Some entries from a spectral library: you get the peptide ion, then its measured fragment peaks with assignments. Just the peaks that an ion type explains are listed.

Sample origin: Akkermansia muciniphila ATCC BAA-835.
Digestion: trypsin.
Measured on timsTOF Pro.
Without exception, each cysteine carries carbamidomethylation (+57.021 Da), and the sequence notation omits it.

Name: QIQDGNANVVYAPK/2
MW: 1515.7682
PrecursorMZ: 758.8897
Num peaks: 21
225.121 240 b2-NH3
244.164 345 y2
315.203 382 y3
352.197 174 b3-H2O
353.189 133 b3-NH3
468.216 116 b4-NH3
478.264 452 y4
542.247 120 b5
577.329 495 y5
629.309 424 y12-H2O++
638.318 999 y12++
676.390 165 y6
710.302 242 b7-NH3
727.336 116 b7
790.432 478 y7
823.355 334 b8-H2O
861.475 150 y8
922.444 103 b9-H2O
940.449 181 b9
1147.580 385 y11
1258.625 103 y12-NH3
Match probability: 99%

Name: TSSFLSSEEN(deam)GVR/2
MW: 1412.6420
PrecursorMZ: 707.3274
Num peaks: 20
258.108 153 b3-H2O
331.207 178 y3
395.190 68 a4
405.179 117 b4-H2O
423.190 123 b4
446.234 65 y4
508.275 134 a5
518.255 113 b5-H2O
536.269 131 b5
560.763 48 y10-H2O++
575.271 94 y5
613.286 112 y11++
623.302 107 b6
704.312 315 y6
791.349 299 y7
878.382 999 y8
968.411 68 b9
991.472 228 y9
1138.536 97 y10
1413.647 885 precursor
Match probability: 99%

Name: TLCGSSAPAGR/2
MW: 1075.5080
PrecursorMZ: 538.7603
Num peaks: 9
382.218 39 y4-H2O
383.208 36 y4-NH3
471.261 49 y5
558.294 145 y6
645.325 185 y7
659.269 40 b7-H2O
702.353 713 y8
862.379 999 y9
975.477 83 y10
Match probability: 99%